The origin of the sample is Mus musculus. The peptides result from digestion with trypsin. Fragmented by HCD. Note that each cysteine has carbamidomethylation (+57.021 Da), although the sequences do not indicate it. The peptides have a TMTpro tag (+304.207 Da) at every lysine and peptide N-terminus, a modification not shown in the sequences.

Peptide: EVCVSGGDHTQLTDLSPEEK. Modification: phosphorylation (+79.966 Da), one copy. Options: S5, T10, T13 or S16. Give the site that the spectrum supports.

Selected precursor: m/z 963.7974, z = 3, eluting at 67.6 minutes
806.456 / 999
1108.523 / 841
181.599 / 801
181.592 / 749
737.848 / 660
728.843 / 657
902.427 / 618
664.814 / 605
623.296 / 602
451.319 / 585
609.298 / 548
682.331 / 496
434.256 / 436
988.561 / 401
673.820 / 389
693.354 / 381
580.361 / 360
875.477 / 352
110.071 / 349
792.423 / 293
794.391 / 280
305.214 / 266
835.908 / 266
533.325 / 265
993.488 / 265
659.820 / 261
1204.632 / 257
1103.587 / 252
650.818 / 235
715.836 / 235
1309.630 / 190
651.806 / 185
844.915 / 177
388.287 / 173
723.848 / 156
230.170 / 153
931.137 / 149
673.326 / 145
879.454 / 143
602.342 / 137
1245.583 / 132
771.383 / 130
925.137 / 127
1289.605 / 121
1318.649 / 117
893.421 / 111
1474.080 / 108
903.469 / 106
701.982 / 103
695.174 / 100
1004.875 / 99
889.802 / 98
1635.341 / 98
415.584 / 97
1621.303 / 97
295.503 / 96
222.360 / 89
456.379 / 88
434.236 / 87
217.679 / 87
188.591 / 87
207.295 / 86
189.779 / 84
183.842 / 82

Modified at S16: EVCVSGGDHTQLTDLS(ph)PEEK. S16 accounts for b13++ at 844.915 and b14++ at 902.427, which T13 cannot do. S16 accounts for b10++ at 673.820, b11++ at 737.848 and b14++ at 902.427, which T10 cannot do. The evidence from b11++ at 737.848, b14++ at 902.427 and b8 at 1108.523 fits S16 and not S5.

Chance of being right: 0.99
Assigned peaks:
451.319 → y1
580.361 → y2
806.456 → y4
651.806 → y8++
434.256 → b1
533.325 → b2
693.354 → b3
792.423 → b4
879.454 → b5
993.488 → b7
1108.523 → b8
1245.583 → b9
623.296 → b9++
673.820 → b10++
737.848 → b11++
794.391 → b12++
844.915 → b13++
902.427 → b14++
875.477 → y5-H3PO4
988.561 → y6-H3PO4
1103.587 → y7-H3PO4
1204.632 → y8-H3PO4
664.814 → b10-H2O++
728.843 → b11-H2O++
835.908 → b13-H2O++
893.421 → b14-H2O++
931.137 → parent-H3PO4+++
110.071 → H immonium
305.214 → whole tag